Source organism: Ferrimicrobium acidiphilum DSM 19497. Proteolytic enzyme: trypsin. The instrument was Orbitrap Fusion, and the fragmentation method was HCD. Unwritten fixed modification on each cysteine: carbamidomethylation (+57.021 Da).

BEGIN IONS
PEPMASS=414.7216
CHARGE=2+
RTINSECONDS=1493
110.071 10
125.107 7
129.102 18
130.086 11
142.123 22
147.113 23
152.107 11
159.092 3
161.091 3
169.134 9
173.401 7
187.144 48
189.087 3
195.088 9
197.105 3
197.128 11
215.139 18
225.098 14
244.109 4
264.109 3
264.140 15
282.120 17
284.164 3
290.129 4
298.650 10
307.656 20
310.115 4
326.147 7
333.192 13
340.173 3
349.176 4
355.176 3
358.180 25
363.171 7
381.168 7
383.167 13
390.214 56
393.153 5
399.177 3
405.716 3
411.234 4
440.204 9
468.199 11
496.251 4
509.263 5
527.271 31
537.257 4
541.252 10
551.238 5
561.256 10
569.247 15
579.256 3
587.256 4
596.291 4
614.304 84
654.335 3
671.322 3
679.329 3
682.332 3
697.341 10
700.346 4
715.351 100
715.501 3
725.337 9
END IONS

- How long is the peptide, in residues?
  7 residues.

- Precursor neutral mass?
  827.429 Da, the result of (m/z minus 1.00728) times 2.

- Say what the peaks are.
    110.071 immonium H
  129.102 y1-H2O
  130.086 y1-NH3
  147.113 y1
  159.092 immonium W
  161.091 int(TS-CO)
  187.144 a2
  189.087 int(TS)
  195.088 int(HG)
  197.105 int(SH-CO)
  197.128 b2-H2O
  215.139 b2
  225.098 int(SH)
  244.109 int(GW)
  264.109 int(SHG-H2O)
  264.140 y4++
  282.120 int(SHG)
  284.164 b3-H2O
  298.650 y5-H2O++
  307.656 y5++
  326.147 int(TSH)
  333.192 y2
  349.176 y6-H2O++
  358.180 y6++
  381.168 int(HGW)
  383.167 int(TSHG)
  390.214 y3
  405.716 precursor-H2O++
  468.199 int(SHGW)
  496.251 b5
  509.263 y4-H2O
  527.271 y4
  596.291 y5-H2O
  614.304 y5
  654.335 a6
  682.332 b6
  697.341 y6-H2O
  715.351 y6

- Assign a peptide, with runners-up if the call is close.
  LTSHGWK
Match confidence: very high, 99%

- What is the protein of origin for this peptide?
  Bacterial extracellular solute-binding protein (FEAC_09250, A0A0D8FVB3), residues 414 to 420.

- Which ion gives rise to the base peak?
  The peak at m/z 715.351 comes from y6, that is, the last 6 residues (TSHGWK), charge 1+.

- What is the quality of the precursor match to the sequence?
  The calculated m/z comes out at 414.7218, for an error of -0.4 ppm.